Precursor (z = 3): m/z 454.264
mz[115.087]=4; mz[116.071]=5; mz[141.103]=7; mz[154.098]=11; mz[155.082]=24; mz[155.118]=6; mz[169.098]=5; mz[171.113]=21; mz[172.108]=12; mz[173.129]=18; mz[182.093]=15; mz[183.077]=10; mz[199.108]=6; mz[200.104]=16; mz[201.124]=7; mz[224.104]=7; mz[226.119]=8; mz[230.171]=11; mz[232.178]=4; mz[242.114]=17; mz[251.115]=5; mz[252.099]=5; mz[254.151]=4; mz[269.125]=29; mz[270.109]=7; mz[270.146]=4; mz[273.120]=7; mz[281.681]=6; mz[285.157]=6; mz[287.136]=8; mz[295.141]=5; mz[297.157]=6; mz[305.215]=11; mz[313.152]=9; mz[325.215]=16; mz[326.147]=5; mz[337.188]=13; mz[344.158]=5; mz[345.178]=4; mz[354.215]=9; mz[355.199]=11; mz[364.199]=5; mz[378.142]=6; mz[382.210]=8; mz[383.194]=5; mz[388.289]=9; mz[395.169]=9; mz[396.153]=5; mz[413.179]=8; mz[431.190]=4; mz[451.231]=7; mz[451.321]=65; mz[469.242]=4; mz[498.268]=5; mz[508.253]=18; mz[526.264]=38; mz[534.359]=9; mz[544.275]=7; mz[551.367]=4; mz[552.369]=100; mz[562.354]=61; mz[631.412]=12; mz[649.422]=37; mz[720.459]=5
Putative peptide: QASISGPAPTK(+304.21)
Confidence: 99%
Formula: C53[13C]7H102N14[15N]2O19 | Bonds covered: 7 of 10 | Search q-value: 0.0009 | Protein match: Synapsin-1 (Syn1, O88935) | Location: 566-576 | Stretches of unproven order: Q1-A2, I4-G6
Peak labels:
y1: 451.321
y2: 552.369
y3: 649.422
y3++: 325.215
y4: 720.459
b2: 200.104
b3: 287.136
b6: 544.275
y2-H2O: 534.359
y3-H2O: 631.412
b2-H2O: 182.093
b2-NH3: 183.077
b3-H2O: 269.125
b3-NH3: 270.109
b4-H2O: 382.210
b4-NH3: 383.194
b5-H2O: 469.242
b6-H2O: 526.264
a2: 172.108
internal PA-CO: 141.103
internal GP: 155.082
internal PA: 169.098
internal PT-CO: 171.113
internal SI-CO: 173.129
internal PT: 199.108
internal SI: 201.124
internal SGP-H2O: 224.104
internal GPA: 226.119
internal SGP: 242.114
internal APT: 270.146
internal SGPA: 313.152
internal SISG: 345.178
internal ISGP: 355.199
whole tag: 305.215

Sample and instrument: Taxonomy: Mus musculus. The proteins underwent trypsin digestion. Data acquired on Orbitrap Fusion.